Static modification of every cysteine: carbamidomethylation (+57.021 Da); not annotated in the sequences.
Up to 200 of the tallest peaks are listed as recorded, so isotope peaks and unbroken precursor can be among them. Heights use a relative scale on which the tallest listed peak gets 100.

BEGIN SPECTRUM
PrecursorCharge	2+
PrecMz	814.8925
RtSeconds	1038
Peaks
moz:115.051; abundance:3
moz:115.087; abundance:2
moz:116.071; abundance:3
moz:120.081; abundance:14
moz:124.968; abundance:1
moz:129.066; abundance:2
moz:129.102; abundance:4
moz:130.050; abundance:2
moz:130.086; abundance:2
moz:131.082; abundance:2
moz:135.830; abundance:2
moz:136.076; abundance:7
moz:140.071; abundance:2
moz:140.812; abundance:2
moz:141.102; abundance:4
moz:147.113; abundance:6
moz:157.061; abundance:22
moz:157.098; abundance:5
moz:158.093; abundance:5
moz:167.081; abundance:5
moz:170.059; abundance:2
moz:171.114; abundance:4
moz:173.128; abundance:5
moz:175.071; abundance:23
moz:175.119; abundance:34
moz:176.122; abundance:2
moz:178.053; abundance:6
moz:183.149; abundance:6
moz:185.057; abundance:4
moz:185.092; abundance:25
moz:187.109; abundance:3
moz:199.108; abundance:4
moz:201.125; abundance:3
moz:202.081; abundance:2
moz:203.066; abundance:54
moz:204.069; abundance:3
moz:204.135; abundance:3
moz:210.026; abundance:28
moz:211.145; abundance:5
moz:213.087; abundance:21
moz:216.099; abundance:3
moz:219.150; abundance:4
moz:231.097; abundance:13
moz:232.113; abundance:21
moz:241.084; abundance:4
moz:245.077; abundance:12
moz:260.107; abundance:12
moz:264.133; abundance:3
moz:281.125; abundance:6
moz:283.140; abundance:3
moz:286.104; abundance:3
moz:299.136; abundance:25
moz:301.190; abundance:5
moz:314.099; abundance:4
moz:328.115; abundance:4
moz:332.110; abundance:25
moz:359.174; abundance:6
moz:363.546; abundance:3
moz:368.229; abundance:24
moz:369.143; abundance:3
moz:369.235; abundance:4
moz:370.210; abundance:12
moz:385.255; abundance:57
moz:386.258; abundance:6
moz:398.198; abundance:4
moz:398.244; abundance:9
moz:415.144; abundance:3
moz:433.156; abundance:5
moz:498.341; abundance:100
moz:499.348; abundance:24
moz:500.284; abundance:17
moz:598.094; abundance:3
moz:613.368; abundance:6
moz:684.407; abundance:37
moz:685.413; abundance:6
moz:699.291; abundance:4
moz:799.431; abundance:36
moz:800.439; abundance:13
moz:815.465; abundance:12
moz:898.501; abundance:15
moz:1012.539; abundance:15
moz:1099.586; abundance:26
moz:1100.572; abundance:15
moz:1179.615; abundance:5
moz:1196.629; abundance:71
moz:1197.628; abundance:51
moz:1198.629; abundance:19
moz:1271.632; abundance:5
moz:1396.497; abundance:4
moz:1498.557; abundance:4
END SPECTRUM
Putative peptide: SDETPSNVDADIPLR (confidence 99%)
Chemical formula: C67H109N19O28
Precursor error: +0.9 ppm
Protein: Cytochrome b5 heme-binding domain-containing protein (LOC100791779, I1LDS8)
Location: 213-227
Organism: Glycine max
Order taken from the database: S1-D2, P13-L14
Explained peaks: [(157.098, "int PS-CO"), (158.093, "y1-NH3"), (167.081, "int PS-H2O"), (171.114, "int TP-CO"), (175.071, "a2"), (175.119, "y1"), (176.122, "y1 isotope"), (183.149, "int IP-CO"), (185.057, "b2-H2O"), (185.092, "int PS"), (199.108, "int TP"), (202.081, "int SN"), (203.066, "b2"), (204.069, "b2 isotope"), (211.145, "int IP"), (213.087, "int ET-H2O"), (231.097, "int ET"), (245.077, "int DE"), (281.125, "int PSN-H2O"), (299.136, "int PSN"), (314.099, "b3-H2O"), (332.110, "b3"), (368.229, "y3-NH3"), (369.235, "y3-NH3 isotope"), (385.255, "y3"), (386.258, "y3 isotope"), (415.144, "b4-H2O"), (433.156, "b4"), (498.341, "y4"), (499.348, "y4 isotope"), (613.368, "y5"), (684.407, "y6"), (685.413, "y6 isotope"), (799.431, "y7"), (800.439, "y7 isotope"), (898.501, "y8"), (1012.539, "y9"), (1099.586, "y10"), (1196.629, "y11"), (1197.628, "y11 isotope"), (1198.629, "y11 2nd isotope")]

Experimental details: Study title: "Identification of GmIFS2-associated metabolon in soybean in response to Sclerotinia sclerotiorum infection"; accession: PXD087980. The origin of the sample is Glycine max. Recorded for this sample: strain: Williams 82; material: stem; genotype: GmIFS2-YFP transgenic; treatment: Sclerotinia sclerotiorum infection; extract: anti-GFP co-immunoprecipitation. The enzyme used for digestion was trypsin. Mass spectrometer used: Q Exactive.